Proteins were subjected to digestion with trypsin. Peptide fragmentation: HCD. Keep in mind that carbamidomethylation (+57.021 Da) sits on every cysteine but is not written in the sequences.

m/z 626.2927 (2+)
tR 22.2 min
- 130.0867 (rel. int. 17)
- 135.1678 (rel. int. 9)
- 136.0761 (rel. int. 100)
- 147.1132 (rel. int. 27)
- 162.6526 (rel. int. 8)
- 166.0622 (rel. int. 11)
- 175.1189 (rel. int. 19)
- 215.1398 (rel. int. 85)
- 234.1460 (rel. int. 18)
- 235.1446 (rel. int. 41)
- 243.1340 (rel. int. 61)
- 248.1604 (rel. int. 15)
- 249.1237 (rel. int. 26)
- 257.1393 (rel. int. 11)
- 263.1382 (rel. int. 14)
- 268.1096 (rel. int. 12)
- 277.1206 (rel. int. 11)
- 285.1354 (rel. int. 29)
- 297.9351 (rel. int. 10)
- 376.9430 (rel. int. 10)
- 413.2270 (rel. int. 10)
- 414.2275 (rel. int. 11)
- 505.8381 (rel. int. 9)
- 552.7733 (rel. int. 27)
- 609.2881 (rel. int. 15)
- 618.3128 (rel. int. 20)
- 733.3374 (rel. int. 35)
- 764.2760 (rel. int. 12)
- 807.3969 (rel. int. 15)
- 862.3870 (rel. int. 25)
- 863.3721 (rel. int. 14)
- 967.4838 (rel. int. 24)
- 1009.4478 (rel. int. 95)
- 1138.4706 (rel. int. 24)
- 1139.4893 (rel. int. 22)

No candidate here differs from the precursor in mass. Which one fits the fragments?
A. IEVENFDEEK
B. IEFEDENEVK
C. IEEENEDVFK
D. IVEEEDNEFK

Which one? B, IEFEDENEVK.

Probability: 0.99
Assignments: 1009.4478 = y8, 215.1398 = a2, 243.1340 = b2, 733.3374 = y6, 147.1132 = y1, 249.1237 = int EF-CO, 862.3870 = y7, 618.3128 = y5, 130.0867 = y1-NH3, 277.1206 = int EF